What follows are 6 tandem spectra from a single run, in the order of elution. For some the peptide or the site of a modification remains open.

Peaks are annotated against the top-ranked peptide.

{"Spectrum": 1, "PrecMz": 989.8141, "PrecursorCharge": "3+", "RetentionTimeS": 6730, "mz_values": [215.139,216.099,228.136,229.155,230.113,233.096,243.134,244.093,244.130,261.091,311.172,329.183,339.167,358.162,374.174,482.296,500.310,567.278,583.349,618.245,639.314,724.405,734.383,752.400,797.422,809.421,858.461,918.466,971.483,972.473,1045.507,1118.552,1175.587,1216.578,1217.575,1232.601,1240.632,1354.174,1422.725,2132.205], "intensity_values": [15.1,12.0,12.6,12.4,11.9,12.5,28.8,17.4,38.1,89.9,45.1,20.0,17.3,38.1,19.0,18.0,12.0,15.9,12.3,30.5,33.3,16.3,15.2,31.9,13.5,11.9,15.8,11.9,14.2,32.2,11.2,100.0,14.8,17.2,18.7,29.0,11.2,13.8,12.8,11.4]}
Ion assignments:
* 233.096 = a2
* 261.091 = b2
* 358.162 = int LED
* 374.174 = b3
* 618.245 = b5
* 797.422 = y6
* 1118.552 = y20^2
* 1232.601 = y22^2
Proposed sequence: MELEDLPSADLEALAEQQADHDELRK isolated at M+1
Probability: 60%
Neutral mass: 2966.420 Da (M+1 peak)

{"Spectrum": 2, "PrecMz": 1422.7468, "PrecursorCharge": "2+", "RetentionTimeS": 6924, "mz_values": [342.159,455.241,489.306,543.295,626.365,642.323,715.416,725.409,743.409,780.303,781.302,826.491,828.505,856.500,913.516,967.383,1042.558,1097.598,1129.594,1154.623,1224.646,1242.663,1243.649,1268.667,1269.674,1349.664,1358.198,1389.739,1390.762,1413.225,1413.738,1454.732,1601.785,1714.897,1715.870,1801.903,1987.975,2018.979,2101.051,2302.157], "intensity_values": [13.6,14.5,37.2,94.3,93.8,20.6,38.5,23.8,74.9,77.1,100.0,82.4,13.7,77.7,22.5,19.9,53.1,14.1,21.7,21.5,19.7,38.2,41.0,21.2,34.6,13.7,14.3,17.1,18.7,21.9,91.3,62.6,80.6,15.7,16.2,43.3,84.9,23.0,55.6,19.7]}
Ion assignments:
* 489.306 = y4
* 543.295 = b4
* 626.365 = y5
* 715.416 = a6
* 725.409 = b6-H2O
* 743.409 = b6
* 826.491 = y7
* 828.505 = a7
* 856.500 = b7
* 913.516 = b8
* 1042.558 = b9
* 1097.598 = y10
* 1129.594 = b10
* 1154.623 = y11
* 1224.646 = b11-H2O
* 1242.663 = b11
* 1268.667 = y12
* 1269.674 = y12 M+1
* 1349.664 = y25-NH3^2
* 1358.198 = y25^2
* 1389.739 = b12
* 1413.225 = precursor-H2O^2
* 1413.738 = precursor-NH3^2
* 1454.732 = y14
* 1601.785 = y15
* 1714.897 = y16
* 1801.903 = y17
* 1987.975 = y19
* 2101.051 = y20
Proposed sequence: KWIDTVLGESIFGENGGVDTVHQTLK isolated at M+1
Probability: 99%
Modified residues: none
Elemental formula: C127H199N33O41
Organism: Nematostella vectensis
Neutral mass: 2843.479 Da (M+1 peak)
Order not fixed by the main ion series: W2-D4, T5-V6, G13-E14, G17-D19, T20-V21, Q23-K26

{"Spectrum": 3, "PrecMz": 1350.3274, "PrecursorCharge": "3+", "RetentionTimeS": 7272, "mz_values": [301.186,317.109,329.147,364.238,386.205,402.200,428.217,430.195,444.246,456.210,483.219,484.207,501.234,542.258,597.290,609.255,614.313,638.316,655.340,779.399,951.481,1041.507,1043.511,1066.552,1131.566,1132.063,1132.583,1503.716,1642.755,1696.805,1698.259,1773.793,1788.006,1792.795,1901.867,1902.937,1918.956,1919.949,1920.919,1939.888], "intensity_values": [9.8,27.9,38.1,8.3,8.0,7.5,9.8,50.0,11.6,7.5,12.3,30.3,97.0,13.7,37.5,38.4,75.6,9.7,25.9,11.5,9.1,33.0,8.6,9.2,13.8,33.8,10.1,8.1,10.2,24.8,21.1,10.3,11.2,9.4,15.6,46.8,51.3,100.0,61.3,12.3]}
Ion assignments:
* 329.147 = b3
* 428.217 = b4
* 444.246 = y4
* 542.258 = b5
* 638.316 = b6-NH3
* 655.340 = b6
* 1041.507 = y9
* 1503.716 = b25^2
* 1696.805 = y28^2
Proposed sequence: NVDVNIPVYVLHRDPDLWENPEEFDPEHFSPEAK isolated at M+2
Probability: 60%
Neutral mass: 4047.960 Da (M+2 peak)

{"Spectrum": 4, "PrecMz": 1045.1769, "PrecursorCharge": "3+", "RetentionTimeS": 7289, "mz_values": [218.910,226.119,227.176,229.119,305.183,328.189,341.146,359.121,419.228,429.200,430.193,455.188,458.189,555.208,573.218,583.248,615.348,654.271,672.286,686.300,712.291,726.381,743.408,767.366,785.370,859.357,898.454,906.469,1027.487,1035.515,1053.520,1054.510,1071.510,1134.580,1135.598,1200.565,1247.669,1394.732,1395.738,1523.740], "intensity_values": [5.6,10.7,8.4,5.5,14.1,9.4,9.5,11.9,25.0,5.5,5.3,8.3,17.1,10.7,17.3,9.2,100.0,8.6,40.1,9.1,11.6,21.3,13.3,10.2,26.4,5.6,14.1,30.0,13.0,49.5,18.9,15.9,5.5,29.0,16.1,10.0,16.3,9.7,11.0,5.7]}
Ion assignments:
* 226.119 = int PQ
* 227.176 = int II
* 229.119 = int VE
* 305.183 = y3
* 328.189 = int DVI
* 341.146 = int PQD
* 359.121 = b4
* 419.228 = y4
* 429.200 = int DVDV
* 430.193 = a5
* 455.188 = int PQDN
* 458.189 = b5
* 555.208 = b6-H2O
* 573.218 = b6
* 583.248 = int PQDNQ
* 615.348 = y6
* 654.271 = b7-H2O
* 672.286 = b7
* 712.291 = int PQDNQE
* 726.381 = y7-NH3
* 743.408 = y7
* 767.366 = b8-H2O
* 785.370 = b8
* 898.454 = b9
* 906.469 = y8
* 1035.515 = y9
* 1053.520 = y18^2
* 1134.580 = y10
* 1247.669 = y11
* 1394.732 = y12
* 1395.738 = y12 M+1
Proposed sequence: GGEDVDVIIEPQDNQEFLVEYQPVNTGK isolated at M+1
Probability: 90%
Modified residues: none
Elemental formula: C137H210N34O50
Organism: Nematostella vectensis
Neutral mass: 3132.509 Da (M+1 peak)
Order not fixed by the main ion series: G1-D4, P11-E16, P23-V24, T26-K28

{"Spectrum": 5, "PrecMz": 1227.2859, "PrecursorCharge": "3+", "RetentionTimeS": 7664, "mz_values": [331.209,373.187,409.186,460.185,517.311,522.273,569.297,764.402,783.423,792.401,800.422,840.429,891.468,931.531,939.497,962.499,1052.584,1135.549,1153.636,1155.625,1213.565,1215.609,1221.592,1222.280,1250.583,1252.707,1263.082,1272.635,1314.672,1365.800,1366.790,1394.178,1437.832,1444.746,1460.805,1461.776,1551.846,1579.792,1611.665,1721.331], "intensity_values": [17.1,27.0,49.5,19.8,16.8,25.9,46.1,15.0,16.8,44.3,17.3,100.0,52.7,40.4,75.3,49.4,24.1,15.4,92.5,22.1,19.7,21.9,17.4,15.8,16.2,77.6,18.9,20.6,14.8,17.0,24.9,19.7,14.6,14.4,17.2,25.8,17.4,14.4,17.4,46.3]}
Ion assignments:
* 331.209 = y3
* 409.186 = b4
* 460.185 = int AC(+57.02)ID
* 517.311 = y5
* 522.273 = b5
* 764.402 = a8
* 783.423 = y7
* 792.401 = b8
* 840.429 = y8
* 891.468 = b9
* 939.497 = y9
* 962.499 = b10
* 1052.584 = y10
* 1153.636 = y11
* 1252.707 = y12
* 1365.800 = y13
* 1551.846 = y15
Proposed sequence: HVGDLGNVVAGDDGKAC(+57.02)IDMTDALVTLVGEHSVVGR isolated at M+3
Probability: 90%
Modified residues: carbamidomethylation on C17
Elemental formula: C154H254N46O54S2
Organism: Nematostella vectensis
Neutral mass: 3678.836 Da (M+3 peak)
Order not fixed by the main ion series: H1-D4, G6-V8, G11-T21, D22-A23, E30-H31, S32-V33, V34-R36

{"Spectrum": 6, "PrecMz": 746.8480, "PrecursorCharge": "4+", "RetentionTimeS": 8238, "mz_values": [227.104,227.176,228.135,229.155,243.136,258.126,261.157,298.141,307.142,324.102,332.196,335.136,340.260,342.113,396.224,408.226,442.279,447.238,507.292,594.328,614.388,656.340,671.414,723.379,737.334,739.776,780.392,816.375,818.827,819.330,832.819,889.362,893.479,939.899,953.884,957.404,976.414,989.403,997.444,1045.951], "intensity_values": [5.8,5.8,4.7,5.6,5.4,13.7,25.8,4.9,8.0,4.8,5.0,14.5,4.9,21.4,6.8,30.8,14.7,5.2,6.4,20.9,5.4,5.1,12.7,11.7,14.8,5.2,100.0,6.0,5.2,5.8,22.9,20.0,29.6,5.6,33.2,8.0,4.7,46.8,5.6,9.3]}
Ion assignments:
* 227.176 = int LL
* 243.136 = int IE
* 261.157 = y3
* 408.226 = y4
* 447.238 = y9^2
* 507.292 = y5
* 594.328 = y6
* 723.379 = y7
* 739.776 = b11^2
* 780.392 = y8
* 832.819 = b12^2
* 889.362 = b13^2
* 893.479 = y9
* 953.884 = b14^2
* 989.403 = b15^2
* 1045.951 = b16^2
Proposed sequence: YDHEQEEEM(+15.99)RDWIEALLGESVFGGK isolated at M+1
Probability: 98%
Modified residues: oxidation on M9
Elemental formula: C130H191N33O46S
Organism: Nematostella vectensis
Neutral mass: 2983.363 Da (M+1 peak)
Order not fixed by the main ion series: Y1-D11, G23-K25

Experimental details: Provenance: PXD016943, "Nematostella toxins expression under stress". Biological source: Nematostella vectensis. Proteolysis: trypsin. Acquisition: HCD on Q Exactive.